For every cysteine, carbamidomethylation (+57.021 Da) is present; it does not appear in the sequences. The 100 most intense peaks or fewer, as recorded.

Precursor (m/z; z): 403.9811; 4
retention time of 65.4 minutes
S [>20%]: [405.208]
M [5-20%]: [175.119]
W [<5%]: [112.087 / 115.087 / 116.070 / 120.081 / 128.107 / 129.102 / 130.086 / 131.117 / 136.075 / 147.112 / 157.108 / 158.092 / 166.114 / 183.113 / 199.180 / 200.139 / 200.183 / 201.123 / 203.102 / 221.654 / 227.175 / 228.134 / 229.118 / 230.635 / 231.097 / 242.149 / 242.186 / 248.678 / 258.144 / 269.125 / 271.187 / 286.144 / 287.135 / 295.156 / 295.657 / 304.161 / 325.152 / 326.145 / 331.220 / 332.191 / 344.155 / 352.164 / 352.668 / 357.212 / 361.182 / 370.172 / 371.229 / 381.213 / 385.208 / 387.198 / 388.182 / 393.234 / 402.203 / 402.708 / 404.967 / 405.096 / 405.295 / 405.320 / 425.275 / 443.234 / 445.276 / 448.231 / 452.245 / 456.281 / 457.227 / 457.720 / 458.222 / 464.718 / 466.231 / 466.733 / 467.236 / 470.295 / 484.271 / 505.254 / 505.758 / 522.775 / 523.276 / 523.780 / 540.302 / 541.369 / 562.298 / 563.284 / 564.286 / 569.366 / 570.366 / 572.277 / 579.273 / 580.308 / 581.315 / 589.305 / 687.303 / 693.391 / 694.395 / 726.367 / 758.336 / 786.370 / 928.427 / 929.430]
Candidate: LKEVVLQVDEERR (prob. 99%)
Modifications: none
Molecular formula: C69H121N21O23
Calculated mass: 1611.8944 Da
Share of listed intensity explained: 17%
Bonds covered: 11 of 12
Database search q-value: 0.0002
Protein's organism: Mus musculus
Measured neutral mass: 1611.895 Da
Annotation:
112.087	immonium R-NH3
157.108	y1-H2O
158.092	y1-NH3
166.114	y2++
175.119	y1
230.635	y3++
242.186	b2
295.156	y4++
295.657	y4++ 13C
331.220	y2
344.155	y5-NH3++
352.668	y5++
357.212	int KEV
371.229	b3
402.203	y6++
402.708	y6++ 13C
443.234	y3-NH3
456.281	int KEVV
457.227	y7-H2O++
457.720	y7-NH3++
458.222	y7-NH3++ 13C
466.231	y7++
466.733	y7++ 13C
467.236	y7++ 13C2
470.295	b4
522.775	y8++
523.276	y8++ 13C
523.780	y8++ 13C2
541.369	a5
569.366	b5
570.366	b5 13C
572.277	y4-NH3
589.305	y4
687.303	y5-NH3
786.370	y6-NH3

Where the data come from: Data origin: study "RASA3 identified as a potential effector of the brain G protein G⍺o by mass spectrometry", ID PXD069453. Sample organism: Mus musculus. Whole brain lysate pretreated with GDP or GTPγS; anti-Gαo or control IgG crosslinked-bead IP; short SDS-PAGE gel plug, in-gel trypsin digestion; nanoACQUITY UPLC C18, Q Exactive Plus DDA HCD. Sample conditions: material: whole brain lysate immunoprecipitate; treatment: anti-Gαo IP, GTPγS; dose: 100 µM nucleotide; extract: gel plug in-gel tryptic digest. The proteins were cleaved with trypsin. Fragment spectra were generated by HCD and measured on Q Exactive Plus.